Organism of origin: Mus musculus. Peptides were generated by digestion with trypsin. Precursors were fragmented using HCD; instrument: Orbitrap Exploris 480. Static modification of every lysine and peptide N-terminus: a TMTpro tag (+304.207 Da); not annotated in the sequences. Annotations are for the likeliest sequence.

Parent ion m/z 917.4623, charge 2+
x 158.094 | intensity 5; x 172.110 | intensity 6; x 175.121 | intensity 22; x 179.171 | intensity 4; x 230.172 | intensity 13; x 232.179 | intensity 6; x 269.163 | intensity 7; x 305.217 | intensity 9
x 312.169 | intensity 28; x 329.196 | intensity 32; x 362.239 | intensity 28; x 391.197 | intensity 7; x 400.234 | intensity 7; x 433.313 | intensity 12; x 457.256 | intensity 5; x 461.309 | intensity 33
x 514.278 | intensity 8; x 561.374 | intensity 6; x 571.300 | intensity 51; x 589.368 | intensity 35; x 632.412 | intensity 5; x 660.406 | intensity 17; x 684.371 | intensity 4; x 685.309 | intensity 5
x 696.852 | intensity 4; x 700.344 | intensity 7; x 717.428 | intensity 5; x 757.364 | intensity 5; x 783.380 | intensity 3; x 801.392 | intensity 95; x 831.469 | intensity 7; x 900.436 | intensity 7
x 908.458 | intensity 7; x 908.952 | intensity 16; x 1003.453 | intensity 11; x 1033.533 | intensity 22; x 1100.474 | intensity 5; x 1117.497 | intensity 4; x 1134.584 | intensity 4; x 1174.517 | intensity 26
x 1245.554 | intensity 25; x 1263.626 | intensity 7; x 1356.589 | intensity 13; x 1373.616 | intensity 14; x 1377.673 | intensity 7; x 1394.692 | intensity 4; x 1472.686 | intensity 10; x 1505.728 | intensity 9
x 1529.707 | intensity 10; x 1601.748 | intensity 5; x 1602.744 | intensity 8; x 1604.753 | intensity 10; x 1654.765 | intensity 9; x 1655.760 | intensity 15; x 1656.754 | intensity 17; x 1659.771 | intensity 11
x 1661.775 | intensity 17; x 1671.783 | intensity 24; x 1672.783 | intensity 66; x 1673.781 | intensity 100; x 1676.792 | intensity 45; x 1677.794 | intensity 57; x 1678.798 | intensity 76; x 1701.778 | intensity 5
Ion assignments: 175.121: y1+; 329.196: y3+; 457.256: y4+; 514.278: y5+; 571.300: y6+; 700.344: y7+; 801.392: y8+; 1003.453: y10+; 1117.497: y11+; 1174.517: y12+; 1245.554: y13+; 1373.616: y14+; 1472.686: y15+; 362.239: b1+; 461.309: b2+; 589.368: b3+; 660.406: b4+; 717.428: b5+; 831.469: b6+; 1033.533: b8+; 1134.584: b9+; 1263.626: b10+; 1377.673: b12+; 1505.728: b13+; 158.094: y1-NH3+; 312.169: y3-NH3+; 783.380: y8-H2O+; 1100.474: y11-NH3+; 1356.589: y14-NH3+; 433.313: a2+; 561.374: a3+; 632.412: a4+; 908.458: prec-H2O++; 908.952: prec-NH3++; 305.217: whole tag
Possible identities: {"GVQAGNSDTEGGQPGR": 0.99}
Calculated monoisotopic mass: 1832.8938 Da
Bond coverage: 13 of 15
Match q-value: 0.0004
Protein match: Apoptotic chromatin condensation inducer in the nucleus (Acin1, Q9JIX8)
Observed mass: 1832.910 Da